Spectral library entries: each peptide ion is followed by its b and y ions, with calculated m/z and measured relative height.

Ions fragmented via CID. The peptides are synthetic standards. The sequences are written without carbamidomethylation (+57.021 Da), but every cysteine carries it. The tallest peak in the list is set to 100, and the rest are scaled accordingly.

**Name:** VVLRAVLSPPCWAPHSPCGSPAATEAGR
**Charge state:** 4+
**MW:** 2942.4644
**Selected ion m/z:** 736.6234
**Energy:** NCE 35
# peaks
303.178 = 3 <y3>
386.701 = 20 <y8 2+>
419.779 = 2 <b8 2+>
432.220 = 2 <y4>
468.329 = 4 <b4>
516.832 = 2 <b10 2+>
533.268 = 8 <y5>
587.269 = 4 <y12 2+>
596.847 = 3 <b11 2+>
604.305 = 10 <y6>
623.338 = 1 <b17 3+>
630.786 = 3 <y13 2+>
638.435 = 3 <b6>
670.297 = 8 <y19 3+>
675.342 = 6 <y7>
676.682 = 4 <b18 3+>
689.887 = 3 <b12 2+>
695.689 = 3 <b19 3+>
699.315 = 4 <y14 2+>
702.648 = 100 <y20 3+>
724.700 = 7 <b20 3+>
725.405 = 21 <b13 2+>
747.841 = 7 <y15 2+>
751.519 = 20 <b7>
757.050 = 1 <b21 3+>
769.353 = 2 <y22 3+>
772.395 = 16 <y8>
780.729 = 8 <b22 3+>
783.360 = 6 <y16 2+>
804.409 = 6 <b23 3+>
826.055 = 2 <y24 3+>
838.551 = 51 <b8>
842.461 = 2 <b15 2+>
876.400 = 12 <y17 2+>
878.088 = 2 <y25 3+>
881.105 = 5 <b25 3+>
885.977 = 3 <b16 2+>
904.784 = 2 <b26 3+>
915.783 = 10 <y26 3+>
916.448 = 2 <y10>
923.792 = 1 <b27 3+>
935.604 = 2 <b9>
948.806 = 1 <y27 3+>
956.415 = 4 <y18 2+>
1004.941 = 26 <y19 2+>
1014.519 = 1 <b18 2+>
1043.030 = 3 <b19 2+>
1053.468 = 2 <y20 2+>
1086.546 = 28 <b20 2+>
1096.984 = 2 <y21 2+>
1170.591 = 1 <b22 2+>
1173.532 = 1 <y12>
$$$$

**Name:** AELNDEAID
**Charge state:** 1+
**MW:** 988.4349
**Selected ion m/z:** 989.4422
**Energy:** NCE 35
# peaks
314.171 = 1 <b3>
428.214 = 1 <b4>
543.241 = 10 <b5>
672.284 = 10 <b6>
676.278 = 2 <y6>
743.321 = 41 <b7>
789.362 = 7 <y7>
856.405 = 100 <b8>
$$$$

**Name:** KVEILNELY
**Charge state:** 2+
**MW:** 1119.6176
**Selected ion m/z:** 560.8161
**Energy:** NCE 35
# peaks
182.081 = 32 <y1>
228.171 = 1 <b2>
295.165 = 11 <y2>
357.213 = 15 <b3>
413.737 = 17 <b7 2+>
424.208 = 5 <y3>
470.297 = 65 <b4>
538.251 = 24 <y4>
583.381 = 31 <b5>
651.335 = 12 <y5>
697.424 = 10 <b6>
764.419 = 7 <y6>
826.467 = 46 <b7>
893.461 = 2 <y7>
939.551 = 100 <b8>
$$$$

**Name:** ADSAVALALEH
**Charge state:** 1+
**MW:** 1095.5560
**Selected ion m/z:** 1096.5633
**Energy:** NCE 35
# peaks
345.140 = 2 <b4>
398.203 = 24 <y3>
444.209 = 4 <b5>
469.241 = 36 <y4>
515.246 = 13 <b6>
582.325 = 29 <y5>
628.330 = 41 <b7>
653.362 = 41 <y6>
699.367 = 87 <b8>
752.430 = 18 <y7>
812.451 = 87 <b9>
823.467 = 9 <y8>
910.499 = 82 <y9>
941.494 = 100 <b10>
1025.526 = 5 <y10>
$$$$

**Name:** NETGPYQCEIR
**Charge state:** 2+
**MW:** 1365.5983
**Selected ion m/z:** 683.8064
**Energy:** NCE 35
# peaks
244.093 = 19 <b2>
288.203 = 6 <y2>
345.140 = 10 <b3>
402.162 = 4 <b4>
417.246 = 8 <y3>
434.703 = 4 <y6 2+>
483.229 = 17 <y7 2+>
499.215 = 4 <b5>
511.740 = 6 <y8 2+>
562.264 = 100 <y9 2+>
577.276 = 33 <y4>
626.785 = 15 <y10 2+>
662.278 = 65 <b6>
705.335 = 17 <y5>
790.337 = 8 <b7>
868.398 = 8 <y6>
950.367 = 6 <b8>
965.451 = 50 <y7>
1022.472 = 73 <y8>
1079.410 = 4 <b9>
1123.520 = 46 <y9>
1192.494 = 6 <b10>
$$$$